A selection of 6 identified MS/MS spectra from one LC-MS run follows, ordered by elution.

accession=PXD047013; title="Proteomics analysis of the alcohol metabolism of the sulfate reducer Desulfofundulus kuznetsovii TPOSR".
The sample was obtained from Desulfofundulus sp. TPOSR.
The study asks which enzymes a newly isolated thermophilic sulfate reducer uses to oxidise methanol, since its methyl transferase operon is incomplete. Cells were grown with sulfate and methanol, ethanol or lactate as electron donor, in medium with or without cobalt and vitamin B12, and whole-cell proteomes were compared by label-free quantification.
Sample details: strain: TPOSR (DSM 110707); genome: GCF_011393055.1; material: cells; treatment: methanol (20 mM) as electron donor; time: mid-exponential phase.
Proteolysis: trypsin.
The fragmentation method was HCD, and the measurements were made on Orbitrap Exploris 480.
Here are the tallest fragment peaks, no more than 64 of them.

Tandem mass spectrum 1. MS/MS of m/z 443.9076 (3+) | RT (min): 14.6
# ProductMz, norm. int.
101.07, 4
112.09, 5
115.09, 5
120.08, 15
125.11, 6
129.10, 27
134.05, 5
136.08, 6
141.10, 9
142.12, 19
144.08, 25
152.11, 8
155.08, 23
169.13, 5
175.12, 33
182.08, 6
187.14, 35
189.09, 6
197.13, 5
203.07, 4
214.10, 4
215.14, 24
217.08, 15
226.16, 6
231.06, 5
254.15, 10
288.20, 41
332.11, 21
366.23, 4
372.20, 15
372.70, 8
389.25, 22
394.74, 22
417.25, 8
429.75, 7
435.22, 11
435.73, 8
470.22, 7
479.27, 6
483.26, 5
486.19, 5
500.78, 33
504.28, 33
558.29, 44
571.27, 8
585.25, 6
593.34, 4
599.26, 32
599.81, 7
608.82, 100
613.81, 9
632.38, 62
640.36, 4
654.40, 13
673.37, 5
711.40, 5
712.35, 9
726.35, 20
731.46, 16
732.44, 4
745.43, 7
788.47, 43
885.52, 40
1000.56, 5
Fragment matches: y1 +R at 175.12, y2 +L at 288.20, y3 +T at 389.25, y4 +D at 504.28, y5 +K at 632.38, y6 2+ +V at 366.23, y7 +G at 788.47, y7 2+ at 394.74, y8 +P at 885.52, y9 2+ +D at 500.78, y10 2+ +D at 558.29, y11 2+ +T at 608.82, b2 +LT at 215.14, y11-H2O 2+ at 599.81, b2-H2O at 197.13, a2 at 187.14, int(PG) at 155.08, int(TD-CO) at 189.09, int(DD-CO) at 203.07, int(TD) at 217.08, int(DD) at 231.06, int(PGV) at 254.15, int(TDD) at 332.11, imm R-NH3 at 112.09
Match: LTDDPGVKDTLR, secure, 99%
Mods: none | Molecular formula: C56H96N16O21 | Share of listed intensity explained: 63% | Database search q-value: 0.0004

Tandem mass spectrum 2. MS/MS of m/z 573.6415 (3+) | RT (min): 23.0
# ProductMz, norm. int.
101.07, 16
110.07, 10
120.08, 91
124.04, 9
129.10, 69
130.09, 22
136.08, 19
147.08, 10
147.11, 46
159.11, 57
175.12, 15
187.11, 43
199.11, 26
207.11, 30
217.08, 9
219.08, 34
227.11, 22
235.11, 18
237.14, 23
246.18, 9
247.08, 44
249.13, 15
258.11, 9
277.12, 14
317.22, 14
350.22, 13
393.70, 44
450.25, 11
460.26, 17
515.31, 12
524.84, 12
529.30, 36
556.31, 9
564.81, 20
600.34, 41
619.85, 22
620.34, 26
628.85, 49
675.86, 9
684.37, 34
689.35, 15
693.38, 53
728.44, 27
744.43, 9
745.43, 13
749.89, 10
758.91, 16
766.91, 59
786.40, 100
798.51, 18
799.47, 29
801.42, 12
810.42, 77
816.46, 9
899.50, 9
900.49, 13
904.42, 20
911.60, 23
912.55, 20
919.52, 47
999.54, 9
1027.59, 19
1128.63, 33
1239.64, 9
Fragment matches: y1 +K at 147.11, y2 +V at 246.18, y3 +A at 317.22, y3 2+ at 159.11, y5 +PD at 529.30, y6 +A at 600.34, y7 +K at 728.44, y8 +A at 799.47, y9 +L at 912.55, y10 +D at 1027.59, y11 +T at 1128.63, y11 2+ at 564.81, y12 2+ +Q at 628.85, y13 2+ +E at 693.38, y14 2+ +F at 766.91, y15 2+ +S at 810.42, b2 +VS at 187.11, y1-H2O at 129.10, y1-NH3 at 130.09, y11-NH3 2+ at 556.31, y12-NH3 at 1239.64, y12-H2O 2+ at 619.85, y12-NH3 2+ at 620.34, y13-H2O 2+ at 684.37, y15-H2O 2+ at 801.42, int(SF-CO) at 207.11, int(TD) at 217.08, int(SF) at 235.11, int(FE-CO) at 249.13, int(EQ) at 258.11, int(FE) at 277.12, imm Q at 101.07, imm F at 120.08
Match: VSFEQTDLAKAPDAVK, secure, 99%
Mods: none | Molecular formula: C76H123N19O26 | Share of listed intensity explained: 62% | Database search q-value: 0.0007

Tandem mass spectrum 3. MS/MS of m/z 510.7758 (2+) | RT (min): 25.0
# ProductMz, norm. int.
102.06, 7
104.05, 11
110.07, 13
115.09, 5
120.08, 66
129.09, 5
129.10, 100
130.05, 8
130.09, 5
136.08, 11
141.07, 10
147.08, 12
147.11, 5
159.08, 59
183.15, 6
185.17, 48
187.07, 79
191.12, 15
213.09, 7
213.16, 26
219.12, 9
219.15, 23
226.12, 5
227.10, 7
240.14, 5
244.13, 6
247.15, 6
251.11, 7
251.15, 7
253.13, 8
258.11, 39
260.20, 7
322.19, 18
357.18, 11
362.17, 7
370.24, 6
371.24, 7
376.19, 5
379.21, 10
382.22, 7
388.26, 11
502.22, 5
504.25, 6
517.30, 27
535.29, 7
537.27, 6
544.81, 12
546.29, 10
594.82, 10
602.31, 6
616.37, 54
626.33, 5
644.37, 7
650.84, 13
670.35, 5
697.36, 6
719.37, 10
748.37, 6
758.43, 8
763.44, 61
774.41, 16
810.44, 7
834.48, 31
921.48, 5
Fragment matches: y1 +K at 147.11, y2 +L at 260.20, y3 +Q at 388.26, y4 +E at 517.30, y5 +V at 616.37, y6 +F at 763.44, y6 2+ at 382.22, y7 +A at 834.48, b2 +DA at 187.07, b3 +A at 258.11, b5 +FV at 504.25, y1-H2O at 129.10, y1-NH3 at 130.09, y3-H2O at 370.24, y3-NH3 at 371.24, a2 at 159.08, int(AF-CO) at 191.12, int(AF) at 219.12, int(FV-CO) at 219.15, int(FV) at 247.15, int(VEQ) at 357.18, int(FVE) at 376.19, imm E at 102.06, imm F at 120.08
Match: DAAFVEQLK, secure, 99%
Mods: none | Molecular formula: C46H73N11O15 | Share of listed intensity explained: 63% | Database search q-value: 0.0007

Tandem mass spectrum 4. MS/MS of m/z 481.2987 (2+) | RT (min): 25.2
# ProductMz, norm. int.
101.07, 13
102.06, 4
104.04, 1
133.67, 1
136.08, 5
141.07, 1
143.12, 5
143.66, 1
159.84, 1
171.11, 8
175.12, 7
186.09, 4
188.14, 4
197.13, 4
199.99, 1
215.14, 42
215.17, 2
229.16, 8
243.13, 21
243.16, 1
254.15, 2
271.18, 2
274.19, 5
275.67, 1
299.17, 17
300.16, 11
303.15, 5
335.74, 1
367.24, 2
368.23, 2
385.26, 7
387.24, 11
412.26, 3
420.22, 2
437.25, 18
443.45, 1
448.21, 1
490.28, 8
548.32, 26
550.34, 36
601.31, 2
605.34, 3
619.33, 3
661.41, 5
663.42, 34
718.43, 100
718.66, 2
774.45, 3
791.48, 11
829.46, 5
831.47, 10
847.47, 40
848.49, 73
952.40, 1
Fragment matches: y1 +R at 175.12, y2 +V at 274.19, y3 +Y at 437.25, y4 +L at 550.34, y4 2+ at 275.67, y5 +I at 663.42, y6 +Q at 791.48, y7 +G at 848.49, b2 +IG at 171.11, b3 +Q at 299.17, b4 +I at 412.26, y3-NH3 at 420.22, y6-NH3 at 774.45, y7-NH3 at 831.47, a2 at 143.12, a3 at 271.18, int(GQ) at 186.09, imm Q at 101.07, imm Y at 136.08
Match: IGQILYVR, secure, 99%
Mods: none | Molecular formula: C45H76N12O11 | Share of listed intensity explained: 43% | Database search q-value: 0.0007

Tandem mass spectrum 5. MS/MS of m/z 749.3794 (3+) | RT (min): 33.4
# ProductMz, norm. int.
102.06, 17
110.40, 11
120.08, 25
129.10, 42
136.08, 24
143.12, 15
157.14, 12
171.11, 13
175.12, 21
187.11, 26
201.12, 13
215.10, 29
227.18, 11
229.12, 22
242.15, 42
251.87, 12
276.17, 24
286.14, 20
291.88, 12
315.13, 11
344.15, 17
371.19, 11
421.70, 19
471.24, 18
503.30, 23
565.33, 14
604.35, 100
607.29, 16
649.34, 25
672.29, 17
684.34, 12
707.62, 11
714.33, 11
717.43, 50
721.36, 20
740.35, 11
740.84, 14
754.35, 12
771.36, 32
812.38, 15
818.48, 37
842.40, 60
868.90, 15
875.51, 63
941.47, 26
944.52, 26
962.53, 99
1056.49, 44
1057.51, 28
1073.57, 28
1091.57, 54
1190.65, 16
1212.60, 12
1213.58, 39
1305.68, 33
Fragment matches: y1 +R at 175.12, y2 +T at 276.17, y4 +NL at 503.30, y5 +T at 604.35, y6 +I at 717.43, y7 +T at 818.48, y8 +G at 875.51, y9 +S at 962.53, y10 +E at 1091.57, y11 +V at 1190.65, y12 +D at 1305.68, b2 +IQ at 242.15, b3 +E at 371.19, b6 +GDE at 672.29, b7 +V at 771.36, b8 +A at 842.40, b9 +V at 941.47, b10 +D at 1056.49, y9-H2O at 944.52, y10-H2O at 1073.57, int(VA-CO) at 143.12, int(VA) at 171.11, int(VD-CO) at 187.11, int(EV-CO) at 201.12, int(VD) at 215.10, int(EV) at 229.12, int(AVD) at 286.14, int(QEG) at 315.13, int(DEV) at 344.15, imm E at 102.06
Match: IQEGDEVAVDVESGTITNLTR, secure, 99%
Mods: none | Molecular formula: C93H156N26O38 | Share of listed intensity explained: 69% | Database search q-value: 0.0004

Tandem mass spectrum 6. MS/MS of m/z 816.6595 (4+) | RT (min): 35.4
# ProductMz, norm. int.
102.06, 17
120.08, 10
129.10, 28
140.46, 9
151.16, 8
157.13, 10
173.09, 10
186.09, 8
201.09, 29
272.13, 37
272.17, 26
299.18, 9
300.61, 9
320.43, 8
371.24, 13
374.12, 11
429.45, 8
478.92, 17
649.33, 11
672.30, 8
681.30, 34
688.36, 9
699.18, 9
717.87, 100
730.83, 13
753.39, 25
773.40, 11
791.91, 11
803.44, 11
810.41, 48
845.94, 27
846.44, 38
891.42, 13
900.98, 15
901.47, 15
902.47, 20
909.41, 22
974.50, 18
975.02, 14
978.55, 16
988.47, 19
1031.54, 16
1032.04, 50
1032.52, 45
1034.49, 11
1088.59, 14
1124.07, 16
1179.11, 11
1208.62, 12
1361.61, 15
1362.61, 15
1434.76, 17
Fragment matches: y2 +PR at 272.17, y3 +V at 371.24, y8 at 978.55, y10 +TE at 1208.62, y12 +PE at 1434.76, y12 2+ at 717.87, y12 3+ at 478.92, y13 2+ +A at 753.39, y14 2+ +N at 810.41, y15 2+ +A at 845.94, y16 2+ +L at 902.47, b3 +EDE at 374.12, b8 at 909.41, b12 at 1361.61, b12 2+ at 681.30, b13 2+ +V at 730.83, b12-H2O 2+ at 672.30, a1 at 102.06, int(AN) at 186.09, imm F at 120.08, y15 2+ isotope at 846.44, b12 isotope at 1362.61
Match: EDEVGEHLPPEEVLANAPETEGQFFKVPR, probable, 90%
Mods: none | Molecular formula: C145H219N37O49 | Share of listed intensity explained: 51% | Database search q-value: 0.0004